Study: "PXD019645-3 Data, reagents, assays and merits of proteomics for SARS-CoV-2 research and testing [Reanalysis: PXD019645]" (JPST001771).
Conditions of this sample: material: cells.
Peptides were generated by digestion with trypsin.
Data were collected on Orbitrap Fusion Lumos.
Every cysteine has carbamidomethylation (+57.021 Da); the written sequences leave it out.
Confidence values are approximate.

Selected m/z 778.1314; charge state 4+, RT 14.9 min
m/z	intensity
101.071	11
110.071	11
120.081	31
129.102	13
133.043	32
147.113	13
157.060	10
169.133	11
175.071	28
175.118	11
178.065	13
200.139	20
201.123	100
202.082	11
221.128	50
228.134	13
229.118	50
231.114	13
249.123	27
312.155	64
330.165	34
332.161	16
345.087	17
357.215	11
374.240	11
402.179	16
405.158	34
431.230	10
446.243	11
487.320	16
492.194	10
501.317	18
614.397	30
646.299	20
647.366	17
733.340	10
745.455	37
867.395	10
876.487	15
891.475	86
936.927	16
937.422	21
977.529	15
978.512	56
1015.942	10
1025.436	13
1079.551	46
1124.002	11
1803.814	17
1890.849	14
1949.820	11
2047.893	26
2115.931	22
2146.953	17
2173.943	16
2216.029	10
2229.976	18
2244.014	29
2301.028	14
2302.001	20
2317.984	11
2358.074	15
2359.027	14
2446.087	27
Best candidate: NLLDNHTEGSSEHLGQASIETMMLNLVR, probability 90%
PTMs: none | Precursor error: -0.1 ppm | Cleavages seen: 9 of 27 | Order taken from the database: N1-L2, L3-E8, G9-A17, I19-E20, N25-V27
Peak annotations:
  101.071 imm(Q)
  110.071 imm(H)
  175.118 y1
  200.139 a2
  228.134 b2
  501.317 y4
  614.397 y5
  876.487 y7
  936.927 b18-18(2+)
  937.422 b8
  977.529 y8
  1803.814 b17
  1890.849 b18
  2115.931 b20-17
  2216.029 b21-18